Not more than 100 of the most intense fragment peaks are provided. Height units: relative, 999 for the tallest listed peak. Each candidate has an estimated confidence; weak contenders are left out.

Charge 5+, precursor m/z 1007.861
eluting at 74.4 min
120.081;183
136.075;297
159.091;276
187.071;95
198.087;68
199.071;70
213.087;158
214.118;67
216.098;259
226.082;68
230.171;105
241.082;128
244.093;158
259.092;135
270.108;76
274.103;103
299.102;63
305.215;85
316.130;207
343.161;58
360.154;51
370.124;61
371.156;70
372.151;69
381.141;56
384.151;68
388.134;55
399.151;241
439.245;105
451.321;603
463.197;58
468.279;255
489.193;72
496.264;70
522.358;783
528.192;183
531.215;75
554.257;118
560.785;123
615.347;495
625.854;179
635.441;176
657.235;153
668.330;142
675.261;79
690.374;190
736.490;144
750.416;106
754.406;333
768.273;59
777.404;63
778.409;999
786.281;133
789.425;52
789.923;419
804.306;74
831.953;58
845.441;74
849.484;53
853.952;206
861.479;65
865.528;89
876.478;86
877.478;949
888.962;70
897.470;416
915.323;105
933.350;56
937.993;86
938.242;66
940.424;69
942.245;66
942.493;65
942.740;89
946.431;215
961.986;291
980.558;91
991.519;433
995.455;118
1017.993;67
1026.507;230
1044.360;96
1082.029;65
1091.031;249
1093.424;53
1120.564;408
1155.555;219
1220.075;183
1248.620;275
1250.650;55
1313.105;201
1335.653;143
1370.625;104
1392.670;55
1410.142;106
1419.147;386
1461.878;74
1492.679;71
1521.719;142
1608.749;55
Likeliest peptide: (+304.21)-YFYVNEQSGESQWEFPDGEEEEEESQAQENRDETLAK(+304.21), probability 99%
PTMs: a TMTpro tag on the N-terminus and a TMTpro tag on K37
Formula: C205[13C]14H318N50[15N]4O82
Monoisotopic mass: 5034.2725 Da
Intensity explained: 84%
Bond coverage: 32 of 36
Precursor neutral mass: 5034.269 Da
Matched peaks:
Imm-F 120.08
Imm-Y 136.08
Imm-W 159.09
internal GE 187.07
internal QS-H2O 198.09
internal PD 213.09
internal VN 214.12
internal QS 216.10
internal NE-H2O 226.08
internal EE-H2O 241.08
internal NE 244.09
internal EE 259.09
internal PDG 270.11
internal SGE 274.10
whole tag 305.22
internal WE 316.13
internal VNE 343.16
internal FPD 360.15
internal EEE-H2O 370.12
internal NEQ 372.15
internal EEE 388.13
internal PDGE 399.15
y1 451.32
internal WEF 463.20
b1 468.28
y2 522.36
internal PDGEE 528.19
b2 615.35
y8++ 625.85
y3 635.44
internal PDGEEE 657.24
y9++ 690.37
y4 736.49
a3 750.42
y10++ 754.41
b3 778.41
y11++ 789.92
y12-NH3++ 845.44
a4 849.48
y12++ 853.95
y5 865.53
b4 877.48
y13-NH3++ 888.96
y13++ 897.47
y22+++ 946.43
y14++ 961.99
y6 980.56
b5 991.52
y23+++ 995.46
y15-NH3++ 1017.99
y15++ 1026.51
y16-H2O++ 1082.03
y16++ 1091.03
b6 1120.56
y17++ 1155.56
y18++ 1220.08
b7 1248.62
y20++ 1313.11
b8 1335.65
y21++ 1370.63
b9 1392.67
y22-H2O++ 1410.14
y22++ 1419.15
y23++ 1492.68
b10 1521.72
b11 1608.75

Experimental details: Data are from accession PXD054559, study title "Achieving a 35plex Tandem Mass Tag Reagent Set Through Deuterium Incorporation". The analysed material came from Homo sapiens. The proteins underwent trypsin digestion. Fragmentation was done with HCD.